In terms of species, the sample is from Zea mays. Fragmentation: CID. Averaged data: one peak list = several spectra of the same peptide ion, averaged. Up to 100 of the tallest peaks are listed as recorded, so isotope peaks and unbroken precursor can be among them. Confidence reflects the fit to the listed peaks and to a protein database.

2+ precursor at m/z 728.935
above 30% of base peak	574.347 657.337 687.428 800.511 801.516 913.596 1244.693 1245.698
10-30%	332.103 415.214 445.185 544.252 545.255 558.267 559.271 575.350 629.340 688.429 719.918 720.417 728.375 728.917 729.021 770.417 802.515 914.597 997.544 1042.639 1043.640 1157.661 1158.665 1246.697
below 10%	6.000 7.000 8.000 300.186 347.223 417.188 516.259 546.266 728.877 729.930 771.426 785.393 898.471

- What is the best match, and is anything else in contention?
  1) LVSDEIIINLLSK	firm, 99%

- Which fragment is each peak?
  347.223 = y3 | 574.347 = y5 | 687.428 = y6 | 800.511 = y7 | 913.596 = y8 | 1042.639 = y9 | 1157.661 = y10 | 1244.693 = y11 | 300.186 = b3 | 415.214 = b4 | 544.252 = b5 | 657.337 = b6 | 770.417 = b7 | 997.544 = b9 | 516.259 = a5 | 629.340 = a6 | 719.918 = p-H2O++ | 728.917 = p++ | 332.103 = internal SDE | 445.185 = internal SDEI | 545.255 = b5 isotope | 546.266 = b5 2nd isotope | 575.350 = y5 isotope | 688.429 = y6 isotope | 720.417 = p-H2O++ isotope | 771.426 = b7 isotope | 801.516 = y7 isotope | 802.515 = y7 2nd isotope | 914.597 = y8 isotope | 1043.640 = y9 isotope | 1158.665 = y10 isotope | 1245.698 = y11 isotope | 1246.697 = y11 2nd isotope